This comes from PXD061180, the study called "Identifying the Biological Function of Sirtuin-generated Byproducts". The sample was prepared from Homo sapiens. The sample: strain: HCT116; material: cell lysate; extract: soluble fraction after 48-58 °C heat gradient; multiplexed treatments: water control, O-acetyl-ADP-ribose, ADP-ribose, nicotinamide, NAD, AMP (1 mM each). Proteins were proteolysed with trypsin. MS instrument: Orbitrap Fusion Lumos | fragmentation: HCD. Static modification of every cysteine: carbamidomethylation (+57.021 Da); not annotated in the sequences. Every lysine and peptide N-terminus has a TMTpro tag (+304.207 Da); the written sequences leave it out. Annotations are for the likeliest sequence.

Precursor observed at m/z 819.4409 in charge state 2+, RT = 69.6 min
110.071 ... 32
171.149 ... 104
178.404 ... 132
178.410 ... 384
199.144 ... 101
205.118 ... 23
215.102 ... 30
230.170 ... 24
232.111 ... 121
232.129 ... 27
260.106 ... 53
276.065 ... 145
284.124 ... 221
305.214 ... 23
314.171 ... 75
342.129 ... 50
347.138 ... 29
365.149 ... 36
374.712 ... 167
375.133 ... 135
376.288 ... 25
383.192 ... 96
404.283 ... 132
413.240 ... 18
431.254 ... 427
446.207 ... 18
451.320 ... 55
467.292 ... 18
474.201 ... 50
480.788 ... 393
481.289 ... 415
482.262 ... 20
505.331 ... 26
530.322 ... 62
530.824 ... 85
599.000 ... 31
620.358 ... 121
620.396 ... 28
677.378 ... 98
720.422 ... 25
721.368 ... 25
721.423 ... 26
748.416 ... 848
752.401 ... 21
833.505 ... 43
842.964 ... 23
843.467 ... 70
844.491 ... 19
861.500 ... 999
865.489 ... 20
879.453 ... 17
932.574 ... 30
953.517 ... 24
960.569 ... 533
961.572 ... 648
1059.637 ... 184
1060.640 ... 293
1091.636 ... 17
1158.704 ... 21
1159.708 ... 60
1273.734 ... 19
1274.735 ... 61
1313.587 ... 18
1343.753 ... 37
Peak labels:
y2 205.118
intact tag 305.214
VVD internal 314.171
y3-H2O 347.138
y3 365.149
VDC internal 375.133
a1 376.288
b1 404.283
VVVD internal 413.240
VVDC internal 474.201
b2 505.331
b3 620.358
b4 677.378
a5 720.422
b5 748.416
a6 833.505
b6 861.500
a7 932.574
b7 960.569
b7 isotope 961.572
b8 1059.637
b9 1158.704
b10 1273.734
Top hit: VTDGALVVVDCVS
Reliability: high
Elemental formula: C64[13C]7H121N15[15N]2O24S
Backbone bonds with an ion: 11 of 12
Species: Homo sapiens
Neutral mass: 1636.867 Da
Cleavage: one end was not made by the enzyme
Stretches of unproven order: V12-S13